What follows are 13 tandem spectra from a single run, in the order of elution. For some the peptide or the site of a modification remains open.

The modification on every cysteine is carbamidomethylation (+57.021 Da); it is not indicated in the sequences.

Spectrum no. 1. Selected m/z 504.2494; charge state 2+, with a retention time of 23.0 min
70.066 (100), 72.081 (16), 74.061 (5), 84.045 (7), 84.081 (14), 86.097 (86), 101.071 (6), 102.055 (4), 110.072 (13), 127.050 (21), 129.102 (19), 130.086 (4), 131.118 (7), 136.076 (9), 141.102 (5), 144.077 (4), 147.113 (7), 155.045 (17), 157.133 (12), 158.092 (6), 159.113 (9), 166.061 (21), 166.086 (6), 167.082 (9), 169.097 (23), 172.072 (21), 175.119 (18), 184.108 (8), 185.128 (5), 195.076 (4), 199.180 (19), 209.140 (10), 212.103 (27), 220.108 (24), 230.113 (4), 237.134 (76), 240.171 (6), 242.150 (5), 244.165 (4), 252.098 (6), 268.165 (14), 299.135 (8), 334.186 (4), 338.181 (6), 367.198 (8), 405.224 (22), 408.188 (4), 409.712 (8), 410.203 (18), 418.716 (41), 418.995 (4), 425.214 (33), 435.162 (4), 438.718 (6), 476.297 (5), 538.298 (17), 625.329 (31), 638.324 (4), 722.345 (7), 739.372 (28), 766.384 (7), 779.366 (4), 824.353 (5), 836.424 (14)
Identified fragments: imm P = 70.066, imm L/I = 86.097, imm Y = 136.076, a2 = 144.077, b2-NH3 = 155.045, y1-NH3 = 158.092, b2 = 172.072, y1 = 175.119, int. NP-CO = 184.108, int. NP = 212.103, b3-NH3 = 252.098, int. PNS = 299.135, y2 = 338.181, y3-NH3 = 408.188, y7-H2O++ = 409.712, y7-NH3++ = 410.203, y7++ = 418.716, y3 = 425.214, y4 = 538.298, y5 = 625.329, y6-NH3 = 722.345, y6 = 739.372, y7 = 836.424
Rank 1: GNPNSLSYR
Est. probability: 99%
Elemental formula: C42H66N14O15

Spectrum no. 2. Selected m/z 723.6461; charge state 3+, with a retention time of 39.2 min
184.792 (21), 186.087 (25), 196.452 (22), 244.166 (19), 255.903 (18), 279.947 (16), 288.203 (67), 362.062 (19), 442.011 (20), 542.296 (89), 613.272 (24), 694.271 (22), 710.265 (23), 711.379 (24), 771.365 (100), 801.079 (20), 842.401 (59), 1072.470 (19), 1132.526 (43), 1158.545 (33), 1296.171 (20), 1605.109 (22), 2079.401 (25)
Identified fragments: int. AGG = 186.087, y2 = 244.166, y5 = 542.296, y8 = 771.365, y9 = 842.401
Rank 1: NSTSESFSESGDVAGGDPNSPK
Est. probability: 60%

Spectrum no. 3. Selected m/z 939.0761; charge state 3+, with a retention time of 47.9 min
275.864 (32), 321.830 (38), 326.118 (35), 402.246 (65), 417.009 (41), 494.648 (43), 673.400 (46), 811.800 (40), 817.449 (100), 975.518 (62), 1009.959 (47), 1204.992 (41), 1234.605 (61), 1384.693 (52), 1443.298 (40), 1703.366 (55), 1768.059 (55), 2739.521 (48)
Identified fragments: y3 = 402.246, y6 = 673.400, y8 = 817.449, y10 = 975.518, y13 = 1234.605
Rank 1: VTEGSDGTGSDGTGSDGTGSDGTGSGTLLNR
Est. probability: 60%

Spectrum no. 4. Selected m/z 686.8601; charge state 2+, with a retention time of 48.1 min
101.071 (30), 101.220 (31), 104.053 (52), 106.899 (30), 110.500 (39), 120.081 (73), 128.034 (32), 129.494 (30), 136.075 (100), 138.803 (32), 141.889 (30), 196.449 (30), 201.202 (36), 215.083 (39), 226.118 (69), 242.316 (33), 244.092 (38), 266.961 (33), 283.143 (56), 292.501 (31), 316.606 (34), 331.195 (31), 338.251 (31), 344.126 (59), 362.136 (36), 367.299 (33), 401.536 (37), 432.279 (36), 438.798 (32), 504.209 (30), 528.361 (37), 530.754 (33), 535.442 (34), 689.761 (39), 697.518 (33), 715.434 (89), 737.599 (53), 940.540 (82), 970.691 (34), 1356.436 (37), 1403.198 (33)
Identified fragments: imm Q = 101.071, imm M = 104.053, b2-H2O = 215.083, b3-H2O = 344.126, b3 = 362.136, y4 = 432.279, y7 = 715.434, y9 = 940.540
Rank 1: MTEAPQPSVTALK
Est. probability: 90%
Elemental formula: C59H101N15O20S

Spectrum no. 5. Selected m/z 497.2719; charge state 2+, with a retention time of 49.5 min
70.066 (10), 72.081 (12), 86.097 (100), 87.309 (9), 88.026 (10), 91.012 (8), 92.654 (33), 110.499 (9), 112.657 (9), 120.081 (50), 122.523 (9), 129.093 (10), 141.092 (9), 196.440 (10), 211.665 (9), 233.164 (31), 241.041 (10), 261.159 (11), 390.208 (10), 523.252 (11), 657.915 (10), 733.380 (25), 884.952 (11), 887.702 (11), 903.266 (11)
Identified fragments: imm L/I = 86.097, imm F = 120.081, a2 = 233.164, b2 = 261.159, b6 = 733.380
Rank 1: FITDQKGGK
Est. probability: 90%
Elemental formula: C44H72N12O14

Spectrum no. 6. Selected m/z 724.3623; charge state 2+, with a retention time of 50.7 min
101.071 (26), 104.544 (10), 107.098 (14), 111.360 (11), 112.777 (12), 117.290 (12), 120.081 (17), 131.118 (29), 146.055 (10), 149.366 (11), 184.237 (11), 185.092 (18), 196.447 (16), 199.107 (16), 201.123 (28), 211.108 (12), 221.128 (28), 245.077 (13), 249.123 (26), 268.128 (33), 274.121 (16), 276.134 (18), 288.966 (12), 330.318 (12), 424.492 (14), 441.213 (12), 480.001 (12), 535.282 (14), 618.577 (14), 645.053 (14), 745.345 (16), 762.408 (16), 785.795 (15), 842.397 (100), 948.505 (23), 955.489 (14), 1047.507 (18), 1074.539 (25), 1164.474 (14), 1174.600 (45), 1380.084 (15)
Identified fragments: b2 = 274.121, y5 = 535.282, y7 = 762.408, y9 = 948.505, y11 = 1174.600
Rank 1: LCPESVNITTSAR
Est. probability: 90%
Elemental formula: C59H102N18O22S

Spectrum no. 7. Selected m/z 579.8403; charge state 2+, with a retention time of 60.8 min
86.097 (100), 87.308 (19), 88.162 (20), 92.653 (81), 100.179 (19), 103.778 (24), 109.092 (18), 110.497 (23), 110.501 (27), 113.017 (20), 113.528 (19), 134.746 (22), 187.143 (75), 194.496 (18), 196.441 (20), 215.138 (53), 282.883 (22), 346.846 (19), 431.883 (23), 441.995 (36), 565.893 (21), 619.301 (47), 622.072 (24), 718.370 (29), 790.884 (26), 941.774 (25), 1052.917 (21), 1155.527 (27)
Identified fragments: imm L/I = 86.097, a2 = 187.143, b2 = 215.138, y7 = 619.301, y8 = 718.370
Rank 1: TILLVGETGAGK
Est. probability: 90%
Elemental formula: C51H91N13O17

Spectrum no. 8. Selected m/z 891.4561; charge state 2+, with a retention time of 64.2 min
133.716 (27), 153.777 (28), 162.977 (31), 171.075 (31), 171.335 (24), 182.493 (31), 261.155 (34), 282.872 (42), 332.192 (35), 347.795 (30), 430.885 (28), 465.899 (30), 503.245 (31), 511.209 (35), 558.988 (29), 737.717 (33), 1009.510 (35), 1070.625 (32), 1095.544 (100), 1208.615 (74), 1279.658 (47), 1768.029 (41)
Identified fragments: b2-H2O = 171.075, y3 = 261.155, y4 = 332.192, b5 = 503.245, y11 = 1095.544, y12 = 1208.615, y13 = 1279.658
Rank 1: STSNLAISGSQQYLAGGK
Est. probability: 90%
Elemental formula: C75H124N22O28

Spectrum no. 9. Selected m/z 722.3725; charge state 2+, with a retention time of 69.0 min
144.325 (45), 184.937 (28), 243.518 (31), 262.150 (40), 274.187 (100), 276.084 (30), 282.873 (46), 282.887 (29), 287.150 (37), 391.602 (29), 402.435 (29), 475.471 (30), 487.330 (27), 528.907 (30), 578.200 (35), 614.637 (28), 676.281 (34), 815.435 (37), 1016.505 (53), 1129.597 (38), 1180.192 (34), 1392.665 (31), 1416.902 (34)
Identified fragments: y2 = 274.187, a2 = 287.150, y7 = 815.435, y9 = 1016.505, y10 = 1129.597
Rank 1: QWLNSGQIQDVR
Est. probability: 90%
Elemental formula: C62H98N20O20

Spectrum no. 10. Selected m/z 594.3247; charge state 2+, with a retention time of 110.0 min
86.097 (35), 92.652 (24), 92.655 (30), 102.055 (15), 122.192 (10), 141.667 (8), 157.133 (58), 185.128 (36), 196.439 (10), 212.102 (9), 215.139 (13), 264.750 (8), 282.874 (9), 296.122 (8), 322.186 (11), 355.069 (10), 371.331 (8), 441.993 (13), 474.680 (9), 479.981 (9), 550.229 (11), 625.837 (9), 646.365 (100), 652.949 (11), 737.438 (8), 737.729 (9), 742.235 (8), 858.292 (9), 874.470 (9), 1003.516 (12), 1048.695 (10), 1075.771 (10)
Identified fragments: imm L/I = 86.097, imm E = 102.055, a2 = 157.133, b2 = 185.128, int. PN = 212.102, y2 = 322.186, y5 = 646.365, y7 = 874.470, y8 = 1003.516
Rank 1: ALELDPNLFR
Est. probability: 90%
Elemental formula: C54H86N14O16

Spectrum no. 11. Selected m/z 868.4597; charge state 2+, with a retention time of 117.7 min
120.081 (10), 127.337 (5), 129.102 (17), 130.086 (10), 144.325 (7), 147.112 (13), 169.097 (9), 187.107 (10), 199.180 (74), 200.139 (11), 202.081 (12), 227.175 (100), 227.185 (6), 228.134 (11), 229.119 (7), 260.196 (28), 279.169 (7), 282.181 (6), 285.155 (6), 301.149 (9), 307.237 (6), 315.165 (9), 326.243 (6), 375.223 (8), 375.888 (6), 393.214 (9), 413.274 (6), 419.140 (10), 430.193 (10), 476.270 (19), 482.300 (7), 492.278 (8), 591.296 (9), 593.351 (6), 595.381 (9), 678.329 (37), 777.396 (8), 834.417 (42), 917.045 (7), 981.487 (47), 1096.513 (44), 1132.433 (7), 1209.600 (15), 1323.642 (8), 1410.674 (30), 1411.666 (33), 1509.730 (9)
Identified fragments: imm F = 120.081, y1-H2O = 129.102, y1-NH3 = 130.086, y1 = 147.112, int. VS-H2O = 169.097, int. VS = 187.107, a2 = 199.180, int. NL-CO = 200.139, int. SN = 202.081, b2 = 227.175, int. NL = 228.134, int. LD = 229.119, y2 = 260.196, int. VSN = 301.149, int. SNL = 315.165, b3 = 326.243, y3 = 375.223, b4 = 413.274, int. SDTD = 419.140, int. SNLD = 430.193, y4 = 476.270, y5 = 591.296, y6 = 678.329, y7 = 777.396, y8 = 834.417, y9 = 981.487, y10 = 1096.513, y11 = 1209.600, y12 = 1323.642, y13 = 1410.674, y13 M+1 = 1411.666, y14 = 1509.730
Rank 1: LLVSNLDFGVSDTDIK
Est. probability: 99%
Elemental formula: C77H126N18O27

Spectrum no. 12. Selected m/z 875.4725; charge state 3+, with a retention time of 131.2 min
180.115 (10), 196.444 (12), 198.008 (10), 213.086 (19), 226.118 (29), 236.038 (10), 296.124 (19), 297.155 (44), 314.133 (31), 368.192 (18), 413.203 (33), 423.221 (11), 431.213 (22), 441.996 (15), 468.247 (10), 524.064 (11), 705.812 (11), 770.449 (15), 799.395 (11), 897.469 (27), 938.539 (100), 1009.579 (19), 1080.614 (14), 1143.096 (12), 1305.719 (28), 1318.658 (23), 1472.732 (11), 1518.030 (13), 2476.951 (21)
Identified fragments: int. PQA = 297.155, int. PQAA = 368.192, int. PIPD = 423.221, y8 = 770.449, b8 = 897.469, y10 = 938.539, y11 = 1009.579, y12 = 1080.614, y14 = 1305.719
Rank 1: VPFVDEPIPDPIPQAAPAPVSAAVAR
Est. probability: 60%

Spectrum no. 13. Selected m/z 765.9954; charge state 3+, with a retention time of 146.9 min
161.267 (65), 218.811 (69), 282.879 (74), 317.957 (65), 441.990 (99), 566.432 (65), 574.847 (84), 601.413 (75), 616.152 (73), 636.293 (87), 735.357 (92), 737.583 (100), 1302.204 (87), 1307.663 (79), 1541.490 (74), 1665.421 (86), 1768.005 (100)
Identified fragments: y5 = 636.293, y6 = 735.357
Rank 1: YSDPDMTIDFDNFVGCLMR
Est. probability: 60%

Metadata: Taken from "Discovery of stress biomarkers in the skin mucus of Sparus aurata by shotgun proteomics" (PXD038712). The sample was sourced from Sparus aurata. Recorded for this sample: material: skin mucus; treatment: hypoxia. Digestion was done with trypsin. The instrument used was Q Exactive.